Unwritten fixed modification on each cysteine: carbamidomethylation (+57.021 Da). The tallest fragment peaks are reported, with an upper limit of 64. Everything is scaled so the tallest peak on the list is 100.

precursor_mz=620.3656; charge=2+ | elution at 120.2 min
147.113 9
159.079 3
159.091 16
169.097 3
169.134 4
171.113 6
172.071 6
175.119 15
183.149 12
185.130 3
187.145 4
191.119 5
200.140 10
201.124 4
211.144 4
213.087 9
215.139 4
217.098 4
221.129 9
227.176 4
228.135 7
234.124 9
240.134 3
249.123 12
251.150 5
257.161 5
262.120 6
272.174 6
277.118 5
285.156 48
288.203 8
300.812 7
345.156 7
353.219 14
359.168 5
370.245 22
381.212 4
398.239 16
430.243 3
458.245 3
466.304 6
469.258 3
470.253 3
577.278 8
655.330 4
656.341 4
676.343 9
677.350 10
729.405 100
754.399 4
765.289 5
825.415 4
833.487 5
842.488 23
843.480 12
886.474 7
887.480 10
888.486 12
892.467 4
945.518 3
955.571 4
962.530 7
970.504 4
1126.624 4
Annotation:
ion	m/z
y_1 +R	175.119
y_2 +P	272.174
y_6	729.405
y_7 +I	842.488
y_8 +I	955.571
b_2 +IG	171.113
b_3 +N	285.156
b_4 +I	398.239
b_4-NH3	381.212
a_3	257.161
a_4	370.245
internal PFN	359.168
Proposed peptide: IGNIIPFNVPR (confidence 99%)
Matched intensity: 43% | Backbone bonds with an ion: 6 of 10 | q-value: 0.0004 | Measured neutral mass: 1238.717 Da | Order taken from the database: I1-G2, P6-V9
Further peaks fit a co-eluting peptide: AFIHWVSQPLVCEIR [z=3] - y_2 288.203, b_4 469.258, y_4 577.278, b_5 655.330, y_5 676.343, b_6 754.399

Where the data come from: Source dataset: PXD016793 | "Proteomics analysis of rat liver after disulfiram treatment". Sample organism: Rattus norvegicus. Experimental condition: strain: Sprague-Dawley; material: liver; treatment: disulfiram; dose: 100 mg/kg body weight; medium: standard diet; time: 12 weeks. The protease here was trypsin. The measurements used Q Exactive as the mass spectrometer and HCD for fragmentation.